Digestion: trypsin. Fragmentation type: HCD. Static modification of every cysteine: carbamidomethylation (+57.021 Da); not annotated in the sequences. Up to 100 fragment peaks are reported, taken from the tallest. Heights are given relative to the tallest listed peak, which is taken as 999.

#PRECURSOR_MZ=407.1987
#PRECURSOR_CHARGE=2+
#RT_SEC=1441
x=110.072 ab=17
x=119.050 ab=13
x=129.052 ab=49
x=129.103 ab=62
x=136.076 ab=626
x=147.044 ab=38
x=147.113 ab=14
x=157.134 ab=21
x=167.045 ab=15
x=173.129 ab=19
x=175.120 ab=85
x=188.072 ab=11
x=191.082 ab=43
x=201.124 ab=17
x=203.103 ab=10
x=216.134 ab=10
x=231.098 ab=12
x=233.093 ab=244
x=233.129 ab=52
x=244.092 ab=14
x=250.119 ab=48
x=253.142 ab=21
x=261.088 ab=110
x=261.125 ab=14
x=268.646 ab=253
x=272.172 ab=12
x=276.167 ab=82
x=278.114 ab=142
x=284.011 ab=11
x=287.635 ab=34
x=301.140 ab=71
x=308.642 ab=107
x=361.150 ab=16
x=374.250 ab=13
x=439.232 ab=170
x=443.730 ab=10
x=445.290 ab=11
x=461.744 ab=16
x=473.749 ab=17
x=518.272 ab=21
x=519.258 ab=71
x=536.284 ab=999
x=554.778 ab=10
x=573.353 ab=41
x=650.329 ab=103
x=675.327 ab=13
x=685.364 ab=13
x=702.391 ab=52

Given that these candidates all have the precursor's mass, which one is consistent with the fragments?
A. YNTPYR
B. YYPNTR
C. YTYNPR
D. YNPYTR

Answer: D
How many b and y ions match? 5 for A, 3 for B, 3 for C and 7 for D.

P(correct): 99%
Explained peaks: 175.12: y1, 276.17: y2, 439.23: y3, 536.28: y4, 268.65: y4++, 650.33: y5, 278.11: b2, 518.27: y4-H2O, 519.26: y4-NH3, 261.09: b2-NH3, 250.12: a2, 233.13: PY-CO internal, 261.13: PY internal, 136.08: Imm-Y